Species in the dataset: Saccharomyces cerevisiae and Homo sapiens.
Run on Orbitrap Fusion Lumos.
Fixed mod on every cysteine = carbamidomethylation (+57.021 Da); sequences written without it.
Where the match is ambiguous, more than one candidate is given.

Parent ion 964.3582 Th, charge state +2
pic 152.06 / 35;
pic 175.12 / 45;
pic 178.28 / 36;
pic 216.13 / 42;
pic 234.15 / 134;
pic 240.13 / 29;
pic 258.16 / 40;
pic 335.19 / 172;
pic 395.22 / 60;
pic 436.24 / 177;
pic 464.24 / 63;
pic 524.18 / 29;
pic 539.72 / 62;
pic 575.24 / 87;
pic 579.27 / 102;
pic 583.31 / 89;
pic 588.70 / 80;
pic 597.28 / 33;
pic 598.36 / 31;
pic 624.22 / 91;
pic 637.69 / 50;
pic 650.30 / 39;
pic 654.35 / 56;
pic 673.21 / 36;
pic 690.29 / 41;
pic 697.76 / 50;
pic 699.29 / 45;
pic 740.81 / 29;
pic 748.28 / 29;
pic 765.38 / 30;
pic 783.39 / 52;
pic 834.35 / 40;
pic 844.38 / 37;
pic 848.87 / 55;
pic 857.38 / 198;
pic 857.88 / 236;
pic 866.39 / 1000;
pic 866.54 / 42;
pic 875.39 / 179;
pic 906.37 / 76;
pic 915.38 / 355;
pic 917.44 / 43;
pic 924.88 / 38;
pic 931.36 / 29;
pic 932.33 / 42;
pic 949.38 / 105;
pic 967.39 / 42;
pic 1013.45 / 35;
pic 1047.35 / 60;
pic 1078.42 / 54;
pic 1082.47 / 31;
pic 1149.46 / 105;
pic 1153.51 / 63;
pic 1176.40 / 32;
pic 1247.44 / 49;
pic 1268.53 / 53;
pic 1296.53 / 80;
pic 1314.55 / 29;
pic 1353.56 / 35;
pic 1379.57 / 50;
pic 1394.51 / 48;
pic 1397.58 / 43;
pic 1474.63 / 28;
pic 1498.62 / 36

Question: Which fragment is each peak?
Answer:
- y2-H2O, 216.13
- y2, 234.15
- b2, 258.16
- y3, 335.19
- b3, 395.22
- y4, 436.24
- b4-H3PO4, 464.24
- b9-H3PO4++, 524.18
- b5-H3PO4, 579.27
- y5, 583.31
- b10-H3PO4++, 588.70
- b11-H3PO4++, 624.22
- b10++, 637.69
- b6-H3PO4, 650.30
- y6, 654.35
- b11++, 673.21
- b12-H3PO4++, 697.76
- b6, 748.28
- y7-H2O, 765.38
- y7, 783.39
- parent-H3PO4++, 915.38
- b8-H3PO4, 932.33
- y9, 1013.45
- b9-H3PO4, 1047.35
- y10-H3PO4, 1082.47
- y11-H3PO4, 1153.51
- b10-H3PO4, 1176.40
- b11-H3PO4, 1247.44
- y12-H3PO4, 1268.53
- b12-H3PO4, 1394.51

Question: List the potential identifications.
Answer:
  RTHS[Phospho]DAS[Phospho]DDEAFTTSK (prob. 98%)

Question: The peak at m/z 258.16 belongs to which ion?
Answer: m/z 258.16 is due to b2, that is, the first 2 residues (RT), charge 1+.